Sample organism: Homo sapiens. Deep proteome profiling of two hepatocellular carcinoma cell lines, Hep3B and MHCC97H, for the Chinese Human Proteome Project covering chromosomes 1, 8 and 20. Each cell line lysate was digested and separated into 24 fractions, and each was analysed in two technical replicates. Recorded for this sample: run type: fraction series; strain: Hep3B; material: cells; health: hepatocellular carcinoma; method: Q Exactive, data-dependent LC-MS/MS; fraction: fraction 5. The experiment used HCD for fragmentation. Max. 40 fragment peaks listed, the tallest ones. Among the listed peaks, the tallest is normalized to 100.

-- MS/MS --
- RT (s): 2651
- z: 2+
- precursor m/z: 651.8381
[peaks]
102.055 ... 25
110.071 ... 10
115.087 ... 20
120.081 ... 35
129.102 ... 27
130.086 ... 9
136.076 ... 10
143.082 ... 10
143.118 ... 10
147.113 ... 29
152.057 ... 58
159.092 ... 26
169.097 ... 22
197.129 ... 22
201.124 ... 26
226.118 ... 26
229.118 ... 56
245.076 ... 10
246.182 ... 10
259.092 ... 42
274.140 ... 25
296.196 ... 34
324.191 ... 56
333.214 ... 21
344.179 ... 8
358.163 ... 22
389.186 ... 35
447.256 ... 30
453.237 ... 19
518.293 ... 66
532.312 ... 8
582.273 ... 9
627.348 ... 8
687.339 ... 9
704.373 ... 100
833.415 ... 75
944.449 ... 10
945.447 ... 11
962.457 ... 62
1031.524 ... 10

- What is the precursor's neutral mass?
  It is 1301.662 Da, since (m/z − 1.00728) × 2 gives that value.

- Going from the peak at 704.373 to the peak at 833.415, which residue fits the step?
  Taking the difference yields 129.042, in agreement with glutamate (E), residue mass 129.043.

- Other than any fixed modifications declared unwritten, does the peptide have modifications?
  Negative.

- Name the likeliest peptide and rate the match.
  1. QLVEEWANSVK - 99%

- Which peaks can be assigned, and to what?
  {"147.113": "y1", "246.182": "y2", "333.214": "y3", "447.256": "y4", "518.293": "y5", "704.373": "y6", "833.415": "y7", "962.457": "y8", "129.102": "y1-H2O", "130.086": "y1-NH3", "687.339": "y6-NH3", "344.179": "y6-NH3^2", "944.449": "y8-H2O", "324.191": "b3-NH3", "453.237": "b4-NH3", "582.273": "b5-NH3", "201.124": "VE-CO internal", "229.118": "VE internal", "259.092": "EE internal", "358.163": "VEE internal", "102.055": "immonium E", "159.092": "immonium W", "945.447": "y8-H2O iso1"}

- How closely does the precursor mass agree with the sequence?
  A theoretical m/z of 651.8381 puts the error at +0.1 ppm.

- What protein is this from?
  Neuroserpin (SERPINI1, Q99574), residues 274 to 284.

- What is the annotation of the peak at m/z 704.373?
  At m/z 704.373: y6, corresponding to the last 6 residues (WANSVK), charge 1+.